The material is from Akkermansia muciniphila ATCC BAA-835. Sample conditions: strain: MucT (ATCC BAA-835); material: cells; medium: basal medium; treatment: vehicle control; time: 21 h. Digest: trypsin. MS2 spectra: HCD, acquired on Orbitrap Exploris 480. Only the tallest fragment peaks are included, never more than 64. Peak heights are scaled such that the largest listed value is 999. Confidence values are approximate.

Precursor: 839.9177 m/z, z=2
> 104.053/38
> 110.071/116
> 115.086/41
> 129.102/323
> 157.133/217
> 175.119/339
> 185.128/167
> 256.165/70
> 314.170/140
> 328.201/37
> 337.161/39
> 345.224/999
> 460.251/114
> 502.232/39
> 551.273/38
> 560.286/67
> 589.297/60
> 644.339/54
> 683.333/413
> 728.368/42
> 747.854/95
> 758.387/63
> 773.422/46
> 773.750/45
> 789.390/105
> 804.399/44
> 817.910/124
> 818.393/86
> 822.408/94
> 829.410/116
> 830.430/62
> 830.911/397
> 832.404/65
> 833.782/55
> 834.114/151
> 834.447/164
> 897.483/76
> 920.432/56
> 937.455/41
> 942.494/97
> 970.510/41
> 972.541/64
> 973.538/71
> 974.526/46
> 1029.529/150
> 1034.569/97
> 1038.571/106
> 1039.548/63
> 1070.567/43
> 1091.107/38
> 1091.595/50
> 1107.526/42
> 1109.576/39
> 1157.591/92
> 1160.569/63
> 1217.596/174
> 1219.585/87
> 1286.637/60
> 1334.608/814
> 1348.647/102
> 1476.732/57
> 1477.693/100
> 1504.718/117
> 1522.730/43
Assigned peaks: 345.224 -> y3, 1334.608 -> b12, 683.333 -> y12++, 830.911 -> precursor-H2O++, 175.119 -> y1, 157.133 -> a2, 1217.596 -> y11-NH3, 185.128 -> b2, 1029.529 -> y9-NH3, 314.170 -> b3, 1504.718 -> b14, 460.251 -> y4, 1348.647 -> y12-NH3, 942.494 -> y8-NH3, 747.854 -> y13++, 1219.585 -> b11, 1160.569 -> y10-NH3, 589.297 -> y5, 804.399 -> y14++, 728.368 -> y6-NH3, 502.232 -> b5, 104.053 -> Imm-M, 328.201 -> y3-NH3
What it could be: {"AIEMGMSTLREDGLR": "very high"}
Monoisotopic mass: 1677.8178 Da
Precursor mass error: +1.8 ppm
Backbone bonds with an ion: 8 of 14
Residues whose order the peaks leave open: M4-G5, M6-R10, G13-L14